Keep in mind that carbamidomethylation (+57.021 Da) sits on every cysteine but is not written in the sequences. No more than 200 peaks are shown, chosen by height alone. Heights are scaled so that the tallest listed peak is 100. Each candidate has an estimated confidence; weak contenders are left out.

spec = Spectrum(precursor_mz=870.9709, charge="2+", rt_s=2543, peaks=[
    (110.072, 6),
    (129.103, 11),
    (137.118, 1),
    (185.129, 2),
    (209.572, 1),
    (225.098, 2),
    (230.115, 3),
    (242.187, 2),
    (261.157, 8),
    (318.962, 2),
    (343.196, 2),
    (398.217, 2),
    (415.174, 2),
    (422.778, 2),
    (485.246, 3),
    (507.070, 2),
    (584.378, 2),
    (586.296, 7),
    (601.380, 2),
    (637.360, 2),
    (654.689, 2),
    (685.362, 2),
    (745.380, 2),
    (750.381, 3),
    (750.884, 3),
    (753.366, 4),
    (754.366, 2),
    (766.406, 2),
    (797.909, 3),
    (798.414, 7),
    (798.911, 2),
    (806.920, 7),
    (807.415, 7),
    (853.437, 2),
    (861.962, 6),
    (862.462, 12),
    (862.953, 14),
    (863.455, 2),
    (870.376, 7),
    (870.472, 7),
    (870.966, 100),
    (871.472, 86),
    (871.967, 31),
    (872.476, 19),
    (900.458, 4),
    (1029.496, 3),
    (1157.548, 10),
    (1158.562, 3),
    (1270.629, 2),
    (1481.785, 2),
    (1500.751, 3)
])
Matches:
* KLTQIQESQVTSHNK - very strong, 99%
PTMs: none; Calculated monoisotopic mass: 1739.9166 Da; Backbone bonds with an ion: 12 of 14; Source protein: RNA polymerase-associated protein RTF1 homolog (RTF1, Q92541); Neutral mass: 1739.927 Da; Order taken from the database: T3-Q4, S8-Q9
Fragment annotation: 261.16 [y2], 398.22 [y3], 485.25 [y4], 586.30 [y5], 685.36 [y6], 900.46 [y8], 1029.50 [y9], 1157.55 [y10], 1270.63 [y11], 750.38 [y13++], 806.92 [y14++], 242.19 [b2], 584.38 [b5], 797.91 [b14++], 129.10 [y1-H2O], 798.41 [y14-NH3++], 861.96 [p-H2O++], 862.46 [p-NH3++], 870.97 [p++], 225.10 [int. SH], 230.12 [int. TQ], 343.20 [int. LTQ], 110.07 [immonium H], 750.88 [y13++ isotope], 798.91 [y14-NH3++ isotope], 807.42 [y14++ isotope], 871.47 [p++ isotope], 871.97 [p++ 2nd isotope]

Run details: Sampled organism(s): Homo sapiens. The sample: material: cell line; strain: IGROV1CP. Protein digestion was performed with trypsin. Frag. method: HCD.